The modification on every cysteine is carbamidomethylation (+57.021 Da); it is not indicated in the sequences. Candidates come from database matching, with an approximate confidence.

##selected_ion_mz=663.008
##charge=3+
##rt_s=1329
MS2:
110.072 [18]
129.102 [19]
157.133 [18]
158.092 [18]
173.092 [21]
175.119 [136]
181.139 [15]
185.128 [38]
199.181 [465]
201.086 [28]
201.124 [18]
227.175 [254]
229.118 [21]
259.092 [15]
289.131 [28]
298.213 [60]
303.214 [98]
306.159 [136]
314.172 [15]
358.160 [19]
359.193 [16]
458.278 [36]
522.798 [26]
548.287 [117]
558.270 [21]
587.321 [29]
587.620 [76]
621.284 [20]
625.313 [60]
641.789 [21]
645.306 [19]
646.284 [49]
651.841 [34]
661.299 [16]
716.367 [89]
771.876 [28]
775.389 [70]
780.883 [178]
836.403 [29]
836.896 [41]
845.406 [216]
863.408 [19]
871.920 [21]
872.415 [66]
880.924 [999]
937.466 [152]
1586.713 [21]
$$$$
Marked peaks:
internal LA-CO 157.133
y1-NH3 158.092
internal AE-CO 173.092
y1 175.119
internal LA 185.128
a2 199.181
internal AE 201.086
b2 227.175
internal EE 259.092
b3 298.213
y2 303.214
internal LAE 314.172
y7++ 458.278
y8++ 522.798
y9++ 587.321
y14+++ 587.620
y15+++ 625.313
y10++ 651.841
y11++ 716.367
y12-H2O++ 771.876
y12++ 780.883
y13-H2O++ 836.403
y13-NH3++ 836.896
y13++ 845.406
y14-H2O++ 871.920
y14-NH3++ 872.415
y14++ 880.924
y15++ 937.466
Interpretation: LLAEEEEEEKRQAEKR, 99%
Modified residues: none
Chemical formula: C82H139N25O32
Intensity explained: 83%
Bonds covered: 11 of 15
Precursor neutral mass: 1986.002 Da

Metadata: Sample origin: Homo sapiens. Sample conditions: extract: whole proteome; method: triplex SILAC (light/medium/heavy), basic reversed-phase fractionation, Q Exactive; silac mix: light lenalidomide 1 uM, medium lenalidomide 10 uM, heavy DMSO; fraction: 05. The peptides come from proteins digested with trypsin. Fragmentation | HCD.